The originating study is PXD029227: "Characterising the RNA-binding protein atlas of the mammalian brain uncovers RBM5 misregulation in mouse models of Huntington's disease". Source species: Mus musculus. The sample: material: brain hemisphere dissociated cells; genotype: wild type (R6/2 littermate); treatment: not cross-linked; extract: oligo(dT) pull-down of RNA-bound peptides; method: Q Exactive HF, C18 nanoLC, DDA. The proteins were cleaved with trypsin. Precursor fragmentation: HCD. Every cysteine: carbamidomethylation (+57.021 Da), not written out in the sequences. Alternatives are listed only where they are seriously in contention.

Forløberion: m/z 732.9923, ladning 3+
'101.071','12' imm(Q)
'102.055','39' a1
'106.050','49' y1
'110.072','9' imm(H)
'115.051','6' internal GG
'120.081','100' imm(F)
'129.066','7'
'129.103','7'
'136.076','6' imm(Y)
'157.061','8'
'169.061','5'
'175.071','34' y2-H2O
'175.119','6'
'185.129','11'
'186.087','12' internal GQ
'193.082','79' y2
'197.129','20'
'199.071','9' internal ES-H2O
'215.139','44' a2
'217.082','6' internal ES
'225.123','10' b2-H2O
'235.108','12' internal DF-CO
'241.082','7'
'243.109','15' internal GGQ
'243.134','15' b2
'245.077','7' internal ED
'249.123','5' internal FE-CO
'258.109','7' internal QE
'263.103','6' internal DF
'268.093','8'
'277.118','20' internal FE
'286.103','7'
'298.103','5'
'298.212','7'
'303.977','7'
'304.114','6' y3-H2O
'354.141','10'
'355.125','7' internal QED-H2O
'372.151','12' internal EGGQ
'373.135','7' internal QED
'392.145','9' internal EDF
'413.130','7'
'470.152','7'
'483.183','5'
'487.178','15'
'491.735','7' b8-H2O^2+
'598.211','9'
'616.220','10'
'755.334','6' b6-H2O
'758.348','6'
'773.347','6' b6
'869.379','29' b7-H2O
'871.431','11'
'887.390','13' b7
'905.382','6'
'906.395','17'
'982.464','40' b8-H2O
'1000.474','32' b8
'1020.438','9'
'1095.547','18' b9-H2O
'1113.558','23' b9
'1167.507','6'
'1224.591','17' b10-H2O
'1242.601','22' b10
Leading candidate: EIETYHNLLEGGQEDFESS - probable
Mods: none | Elemental formula: C94H137N23O38 | Calculated monoisotopic mass: 2195.9495 Da | Error: +2.5 ppm | Explained intensity: 77% | Backbone bonds with an ion: 8 of 18 | Protein's organism: Homo sapiens | Termini: one end was not made by the enzyme